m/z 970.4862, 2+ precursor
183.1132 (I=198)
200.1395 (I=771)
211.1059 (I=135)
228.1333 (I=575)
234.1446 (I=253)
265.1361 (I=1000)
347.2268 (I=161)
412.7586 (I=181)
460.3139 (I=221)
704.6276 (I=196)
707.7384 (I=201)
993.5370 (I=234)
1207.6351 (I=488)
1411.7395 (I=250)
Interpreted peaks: y2 +SK = 234.14; y3 +L = 347.23; y4 +L = 460.31; y9 = 993.54; y11 +TI = 1207.64; y13 +GF = 1411.74; b2 +NL = 228.13; b2-NH3 = 211.11; a2 = 200.14
Ranked matches:
1) NLDDAGFTIDEFAALLSK, probability 0.90
Mods: none | Chemical formula: C87H134N20O30 | Intensity explained: 63% | Neutral mass: 1938.958 Da

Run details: Protein cleavage by trypsin. The instrument was Q Exactive.